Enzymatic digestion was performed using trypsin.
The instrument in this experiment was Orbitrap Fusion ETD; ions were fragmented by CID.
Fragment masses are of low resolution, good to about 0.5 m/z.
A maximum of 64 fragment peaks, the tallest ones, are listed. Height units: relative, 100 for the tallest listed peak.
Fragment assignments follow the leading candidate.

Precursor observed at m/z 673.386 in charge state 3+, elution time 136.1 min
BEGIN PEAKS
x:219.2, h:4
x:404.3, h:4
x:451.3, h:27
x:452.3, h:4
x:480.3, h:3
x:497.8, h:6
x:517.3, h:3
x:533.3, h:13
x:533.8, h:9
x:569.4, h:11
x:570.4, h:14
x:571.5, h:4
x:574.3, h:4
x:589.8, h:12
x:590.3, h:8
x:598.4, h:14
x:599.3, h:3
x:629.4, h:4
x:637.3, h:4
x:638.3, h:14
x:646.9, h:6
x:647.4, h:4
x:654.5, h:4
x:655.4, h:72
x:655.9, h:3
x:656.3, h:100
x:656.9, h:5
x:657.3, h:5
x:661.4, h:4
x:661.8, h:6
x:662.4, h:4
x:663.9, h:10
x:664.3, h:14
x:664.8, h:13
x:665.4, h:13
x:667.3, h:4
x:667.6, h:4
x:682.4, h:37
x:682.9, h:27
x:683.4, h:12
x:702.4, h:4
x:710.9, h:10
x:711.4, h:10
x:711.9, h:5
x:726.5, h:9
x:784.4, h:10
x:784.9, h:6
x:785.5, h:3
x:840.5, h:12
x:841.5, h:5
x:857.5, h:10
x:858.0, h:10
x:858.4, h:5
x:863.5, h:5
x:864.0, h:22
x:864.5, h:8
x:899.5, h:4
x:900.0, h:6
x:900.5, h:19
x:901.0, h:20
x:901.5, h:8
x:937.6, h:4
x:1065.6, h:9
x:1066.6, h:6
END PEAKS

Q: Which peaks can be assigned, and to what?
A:
- 404.3: b1
- 451.3: y1
- 452.3: y1 iso1
- 497.8: b7^2
- 533.3: b8^2
- 589.8: b9^2
- 598.4: y2
- 599.3: y2 iso1
- 646.9: b10^2
- 655.4: y3
- 682.4: b11^2
- 710.9: b12^2
- 726.5: y4
- 784.4: b13^2
- 840.5: y5
- 841.5: y5 iso1
- 937.6: b6
- 1065.6: b8
- 1066.6: b8 iso1

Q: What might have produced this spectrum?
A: [iTRAQ8plex]-VDFSLAGALNAGFK[iTRAQ8plex] 0.99

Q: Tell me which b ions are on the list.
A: b1, b6, b7, b8, b9, b10, b11, b12 and b13.

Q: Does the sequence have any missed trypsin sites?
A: No, none.